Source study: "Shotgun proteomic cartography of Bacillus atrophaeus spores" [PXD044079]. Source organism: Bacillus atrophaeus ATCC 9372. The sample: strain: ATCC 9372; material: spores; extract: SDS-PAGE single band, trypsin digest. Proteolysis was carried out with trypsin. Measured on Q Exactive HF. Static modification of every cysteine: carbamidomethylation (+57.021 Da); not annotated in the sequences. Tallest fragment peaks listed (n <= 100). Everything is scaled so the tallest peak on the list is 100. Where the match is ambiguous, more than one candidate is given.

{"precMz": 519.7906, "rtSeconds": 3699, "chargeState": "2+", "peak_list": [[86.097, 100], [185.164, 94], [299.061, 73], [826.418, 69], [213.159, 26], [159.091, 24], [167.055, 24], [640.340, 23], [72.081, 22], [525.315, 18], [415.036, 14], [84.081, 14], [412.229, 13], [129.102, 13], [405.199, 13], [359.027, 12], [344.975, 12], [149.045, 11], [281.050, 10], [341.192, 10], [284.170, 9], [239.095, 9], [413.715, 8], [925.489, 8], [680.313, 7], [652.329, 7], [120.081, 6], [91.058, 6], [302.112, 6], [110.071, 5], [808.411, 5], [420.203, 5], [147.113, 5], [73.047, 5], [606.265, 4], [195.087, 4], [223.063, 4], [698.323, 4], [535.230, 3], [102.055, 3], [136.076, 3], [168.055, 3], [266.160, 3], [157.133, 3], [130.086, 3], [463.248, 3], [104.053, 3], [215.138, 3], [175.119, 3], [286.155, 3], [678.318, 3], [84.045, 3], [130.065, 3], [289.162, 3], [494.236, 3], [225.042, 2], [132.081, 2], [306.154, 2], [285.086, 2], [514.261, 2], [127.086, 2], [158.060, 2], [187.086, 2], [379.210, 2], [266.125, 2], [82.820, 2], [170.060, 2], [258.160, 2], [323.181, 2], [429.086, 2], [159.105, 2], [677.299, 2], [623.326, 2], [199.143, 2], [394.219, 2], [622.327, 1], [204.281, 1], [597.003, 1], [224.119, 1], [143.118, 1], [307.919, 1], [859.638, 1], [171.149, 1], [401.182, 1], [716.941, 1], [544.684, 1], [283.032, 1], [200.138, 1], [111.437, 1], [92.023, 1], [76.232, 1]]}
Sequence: IVWDIAGHK (confidence 99%)
Molecular formula: C49H75N13O12
Matched intensity: 63%
Bond coverage: 8 of 8
Source protein: Glycerol dehydrogenase (gldA, A0ABM5LTC0)
Position in protein: 74-82
Measured neutral mass: 1037.567 Da
Fragment annotation: 72.081 is immonium V, 84.081 is immonium K-NH3, 86.097 is immonium L/I, 110.071 is immonium H, 129.102 is y1-H2O, 130.086 is y1-NH3, 147.113 is y1, 159.091 is immonium W, 185.164 is a2, 195.087 is int. GH, 213.159 is b2, 258.160 is int. VW-CO, 266.125 is int. AGH, 266.160 is y2-H2O, 284.170 is y2, 286.155 is int. VW, 302.112 is int. WD, 323.181 is y3-H2O, 341.192 is y3, 379.210 is int. IAGH, 394.219 is y4-H2O, 401.182 is int. VWD, 405.199 is y7-NH3++, 412.229 is y4, 413.715 is y7++, 463.248 is y8++, 514.261 is b4, 525.315 is y5, 622.327 is y6-H2O, 640.340 is y6, 808.411 is y7-H2O, 826.418 is y7, 925.489 is y8